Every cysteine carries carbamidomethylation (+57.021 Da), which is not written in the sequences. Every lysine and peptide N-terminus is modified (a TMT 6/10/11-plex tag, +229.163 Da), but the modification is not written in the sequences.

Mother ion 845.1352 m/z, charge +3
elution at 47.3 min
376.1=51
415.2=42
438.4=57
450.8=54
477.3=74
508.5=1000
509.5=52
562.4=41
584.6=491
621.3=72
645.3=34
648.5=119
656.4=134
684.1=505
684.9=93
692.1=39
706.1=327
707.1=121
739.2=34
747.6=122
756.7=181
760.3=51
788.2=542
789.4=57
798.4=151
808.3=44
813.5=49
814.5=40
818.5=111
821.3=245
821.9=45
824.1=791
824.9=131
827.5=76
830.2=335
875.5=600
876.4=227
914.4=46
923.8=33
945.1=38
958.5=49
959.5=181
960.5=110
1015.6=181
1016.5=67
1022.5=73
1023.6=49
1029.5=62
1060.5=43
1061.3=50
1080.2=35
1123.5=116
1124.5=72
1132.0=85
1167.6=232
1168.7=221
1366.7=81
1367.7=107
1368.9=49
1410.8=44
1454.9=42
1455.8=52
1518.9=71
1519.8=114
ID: KQNADPQAVTM(ox)PATETK, very strong, 99%
PTMs: oxidation on M11
Elemental formula: C100[13C]12H188N25[15N]3O35S
Calculated mass: 2532.3826 Da
Error: +0.5 ppm
Share of listed intensity explained: 44%
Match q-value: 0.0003
Protein: Melanoma-associated antigen D2 (MAGED2, Q9UNF1)
Organism: Homo sapiens
Measured neutral mass: 2532.384 Da
Annotated peaks:
376.1=51 <y_1+>
415.2=42 <b_3++>
438.4=57 <y_6++>
450.8=54 <b_4++>
477.3=74 <y_2+>
508.5=1000 <b_5++>
509.5=52 <unassigned>
562.4=41 <y_8++>
584.6=491 <unassigned>
621.3=72 <unassigned>
645.3=34 <unassigned>
648.5=119 <unassigned>
656.4=134 <b_8++>
684.1=505 <unassigned>
684.9=93 <unassigned>
692.1=39 <unassigned>
706.1=327 <b_9++>
707.1=121 <unassigned>
739.2=34 <unassigned>
747.6=122 <b_10-H2O++>
756.7=181 <b_10++>
760.3=51 <unassigned>
788.2=542 <unassigned>
789.4=57 <unassigned>
798.4=151 <unassigned>
808.3=44 <unassigned>
813.5=49 <unassigned>
814.5=40 <unassigned>
818.5=111 <unassigned>
821.3=245 <b_11-H2O++ or b_11-NH3++>
821.9=45 <unassigned>
824.1=791 <unassigned>
824.9=131 <unassigned>
827.5=76 <unassigned>
830.2=335 <b_11++>
875.5=600 <y_6+>
876.4=227 <y_6+ isotope>
914.4=46 <unassigned>
923.8=33 <unassigned>
945.1=38 <unassigned>
958.5=49 <unassigned>
959.5=181 <unassigned>
960.5=110 <unassigned>
1015.6=181 <b_5+>
1016.5=67 <b_5+ isotope>
1022.5=73 <y_7+>
1023.6=49 <y_7+ isotope>
1029.5=62 <unassigned>
1060.5=43 <unassigned>
1061.3=50 <unassigned>
1080.2=35 <unassigned>
1123.5=116 <y_8+>
1124.5=72 <y_8+ isotope>
1132.0=85 <unassigned>
1167.6=232 <unassigned>
1168.7=221 <unassigned>
1366.7=81 <unassigned>
1367.7=107 <unassigned>
1368.9=49 <unassigned>
1410.8=44 <b_9+>
1454.9=42 <unassigned>
1455.8=52 <unassigned>
1518.9=71 <y_12+>
1519.8=114 <unassigned>

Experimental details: In terms of species, the sample is from Homo sapiens. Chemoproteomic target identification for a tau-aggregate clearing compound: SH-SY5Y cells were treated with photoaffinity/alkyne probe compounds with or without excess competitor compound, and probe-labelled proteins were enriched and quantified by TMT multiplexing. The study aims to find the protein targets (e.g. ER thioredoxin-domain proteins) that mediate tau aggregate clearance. enzyme=trypsin. MS/MS on Orbitrap Fusion Lumos, fragmentation by CID. Fragment m/z values are accurate only to about 0.5.